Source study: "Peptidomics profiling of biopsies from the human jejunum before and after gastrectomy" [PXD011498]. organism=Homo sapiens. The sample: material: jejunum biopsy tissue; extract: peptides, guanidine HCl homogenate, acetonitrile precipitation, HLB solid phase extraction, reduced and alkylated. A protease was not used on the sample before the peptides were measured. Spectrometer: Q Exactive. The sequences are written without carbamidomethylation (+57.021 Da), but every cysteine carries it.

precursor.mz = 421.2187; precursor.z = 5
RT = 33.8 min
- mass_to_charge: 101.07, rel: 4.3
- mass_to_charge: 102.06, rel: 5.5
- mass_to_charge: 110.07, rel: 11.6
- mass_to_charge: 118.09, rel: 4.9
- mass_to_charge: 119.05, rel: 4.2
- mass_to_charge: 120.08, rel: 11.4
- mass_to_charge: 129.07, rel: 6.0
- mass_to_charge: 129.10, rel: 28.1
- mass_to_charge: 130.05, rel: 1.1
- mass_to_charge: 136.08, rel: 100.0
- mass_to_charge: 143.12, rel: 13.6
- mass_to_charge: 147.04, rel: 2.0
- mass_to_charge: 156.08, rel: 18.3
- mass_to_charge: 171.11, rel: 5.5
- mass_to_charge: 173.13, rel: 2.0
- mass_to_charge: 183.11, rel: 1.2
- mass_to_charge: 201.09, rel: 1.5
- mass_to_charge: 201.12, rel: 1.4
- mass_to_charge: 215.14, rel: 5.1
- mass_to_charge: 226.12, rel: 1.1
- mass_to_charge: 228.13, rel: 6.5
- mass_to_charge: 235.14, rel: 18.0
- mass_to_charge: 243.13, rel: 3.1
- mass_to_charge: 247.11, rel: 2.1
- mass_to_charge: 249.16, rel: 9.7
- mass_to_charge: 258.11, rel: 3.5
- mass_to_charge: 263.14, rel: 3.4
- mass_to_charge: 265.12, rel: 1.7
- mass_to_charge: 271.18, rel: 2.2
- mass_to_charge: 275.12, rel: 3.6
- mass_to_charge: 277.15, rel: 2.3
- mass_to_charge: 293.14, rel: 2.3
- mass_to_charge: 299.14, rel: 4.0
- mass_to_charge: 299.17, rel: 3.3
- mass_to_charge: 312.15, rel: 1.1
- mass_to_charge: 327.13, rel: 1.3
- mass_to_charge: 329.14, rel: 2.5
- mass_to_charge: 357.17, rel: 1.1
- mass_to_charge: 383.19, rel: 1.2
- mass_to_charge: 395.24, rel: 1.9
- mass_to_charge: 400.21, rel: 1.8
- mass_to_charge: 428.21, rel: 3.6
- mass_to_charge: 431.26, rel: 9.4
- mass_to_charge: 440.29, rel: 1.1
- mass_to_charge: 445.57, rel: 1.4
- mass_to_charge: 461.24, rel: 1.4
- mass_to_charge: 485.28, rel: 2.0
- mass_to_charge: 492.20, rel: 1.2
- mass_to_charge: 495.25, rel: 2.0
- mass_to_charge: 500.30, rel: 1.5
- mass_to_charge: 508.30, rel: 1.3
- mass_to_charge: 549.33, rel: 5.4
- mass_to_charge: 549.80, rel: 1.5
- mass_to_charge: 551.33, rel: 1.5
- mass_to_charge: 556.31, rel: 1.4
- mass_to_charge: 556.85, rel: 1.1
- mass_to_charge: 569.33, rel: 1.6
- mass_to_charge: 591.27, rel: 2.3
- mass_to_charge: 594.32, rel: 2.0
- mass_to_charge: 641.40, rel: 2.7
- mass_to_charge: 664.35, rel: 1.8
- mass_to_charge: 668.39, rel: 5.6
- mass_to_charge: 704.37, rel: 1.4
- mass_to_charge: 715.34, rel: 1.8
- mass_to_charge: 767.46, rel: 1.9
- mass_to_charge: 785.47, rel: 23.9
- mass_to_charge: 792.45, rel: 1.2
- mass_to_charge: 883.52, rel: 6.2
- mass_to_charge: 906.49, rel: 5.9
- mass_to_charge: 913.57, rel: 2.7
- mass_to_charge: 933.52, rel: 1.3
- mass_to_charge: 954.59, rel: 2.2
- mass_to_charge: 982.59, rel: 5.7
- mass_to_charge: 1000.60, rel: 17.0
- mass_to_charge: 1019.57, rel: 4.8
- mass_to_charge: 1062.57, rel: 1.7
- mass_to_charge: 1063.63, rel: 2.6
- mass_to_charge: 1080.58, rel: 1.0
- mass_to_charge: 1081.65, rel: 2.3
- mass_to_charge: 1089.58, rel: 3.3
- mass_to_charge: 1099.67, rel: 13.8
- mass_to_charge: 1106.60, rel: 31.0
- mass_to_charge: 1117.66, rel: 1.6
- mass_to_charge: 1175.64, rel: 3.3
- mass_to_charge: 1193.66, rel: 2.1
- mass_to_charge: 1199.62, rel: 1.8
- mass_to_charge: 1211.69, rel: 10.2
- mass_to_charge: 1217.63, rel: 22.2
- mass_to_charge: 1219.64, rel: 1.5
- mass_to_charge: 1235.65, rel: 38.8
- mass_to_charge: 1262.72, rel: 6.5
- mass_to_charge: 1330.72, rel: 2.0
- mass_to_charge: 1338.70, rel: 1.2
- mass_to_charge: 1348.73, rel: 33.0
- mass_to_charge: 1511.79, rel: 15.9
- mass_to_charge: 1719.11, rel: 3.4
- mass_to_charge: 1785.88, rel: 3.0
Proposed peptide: AVGAEYYLESLNKDKKHH (prob. 99%)
PTMs: none
Theoretical neutral mass: 2101.0593 Da
Precursor mass error: -1.0 ppm
Backbone bonds with an ion: 15 of 17
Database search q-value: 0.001
Species: Homo sapiens
Neutral mass: 2101.057 Da
Order not fixed by the main ion series: A1-V2
Peak assignments: Y immonium 136.08, y10+ 1235.65, y11+ 1348.73, y9+ 1106.60, y10-H2O+ 1217.63, y1+ 156.08, y12+ 1511.79, a2+ 143.12, H immonium 110.07, internal-YL-CO 249.16, b3+ 228.13, internal-GA 129.07, y7+ 906.49, b2+ 171.11, E immonium 102.06, y4+ 549.33, internal-LE-CO 215.14, y8+ 1019.57, internal-GA-CO 101.07, internal-YY-CO 299.14, y2-H2O+ 275.12, b5+ 428.21, internal-GAE 258.11, b4+ 299.17, y9-NH3+ 1089.58, internal-LE 243.13, y14-H2O+ 1785.88, b6+ 591.27, y2+ 293.14, internal-YL 277.15, a4+ 271.18, internal-SL-CO 173.13, y11-H2O+ 1330.72, y5+ 664.35, internal-AE 201.09, internal-SL 201.12, internal-YY 327.13, y6+ 792.45, internal-SL-H2O 183.11, internal-VGAE 357.17